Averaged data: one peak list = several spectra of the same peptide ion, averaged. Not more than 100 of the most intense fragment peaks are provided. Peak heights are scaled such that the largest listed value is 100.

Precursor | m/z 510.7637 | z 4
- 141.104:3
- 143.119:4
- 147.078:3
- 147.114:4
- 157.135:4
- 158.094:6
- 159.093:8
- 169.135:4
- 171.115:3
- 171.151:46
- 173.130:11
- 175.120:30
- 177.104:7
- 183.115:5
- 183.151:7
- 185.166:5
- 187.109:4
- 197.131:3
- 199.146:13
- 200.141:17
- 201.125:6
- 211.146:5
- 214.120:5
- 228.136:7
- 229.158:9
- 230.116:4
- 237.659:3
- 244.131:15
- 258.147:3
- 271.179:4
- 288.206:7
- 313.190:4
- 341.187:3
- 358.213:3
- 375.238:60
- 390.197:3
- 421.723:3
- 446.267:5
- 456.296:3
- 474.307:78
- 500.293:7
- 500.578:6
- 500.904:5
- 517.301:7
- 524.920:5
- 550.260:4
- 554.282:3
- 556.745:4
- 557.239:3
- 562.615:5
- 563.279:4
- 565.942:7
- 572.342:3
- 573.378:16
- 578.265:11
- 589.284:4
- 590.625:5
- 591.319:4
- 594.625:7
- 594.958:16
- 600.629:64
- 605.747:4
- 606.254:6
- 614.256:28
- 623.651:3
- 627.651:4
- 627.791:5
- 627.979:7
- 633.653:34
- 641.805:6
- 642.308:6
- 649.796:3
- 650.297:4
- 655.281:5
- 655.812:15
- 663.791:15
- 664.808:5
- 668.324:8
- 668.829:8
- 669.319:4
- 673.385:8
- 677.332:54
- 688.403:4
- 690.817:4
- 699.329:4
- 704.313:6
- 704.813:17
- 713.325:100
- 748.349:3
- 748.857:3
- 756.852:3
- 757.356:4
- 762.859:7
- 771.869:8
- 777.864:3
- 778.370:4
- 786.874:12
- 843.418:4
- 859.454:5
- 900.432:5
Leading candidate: SVGVM[+15.9949]GDGRKYDWVVSLR (moderate, 65%) or SVGVMGDGRKYDW[+15.9949]VVSLR (very low, 25%)
The doubt is over which residue is modified.
Protein: GMP synthase [glutamine-hydrolyzing] (guaA, P04079) | Residues: 456-473 | Organism: Escherichia coli
Labelled peaks, assuming the first:
m/z 175.12: y1
m/z 288.21: y2
m/z 375.24: y3
m/z 474.31: y4
m/z 237.66: y4(2+)
m/z 573.38: y5
m/z 187.11: b2
m/z 244.13: b3
m/z 158.09: y1-17
m/z 271.18: y2-17
m/z 358.21: y3-17
m/z 456.30: y4-18
m/z 159.09: immonium W

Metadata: The origin of the sample is Escherichia coli. Which fragmentation method? HCD.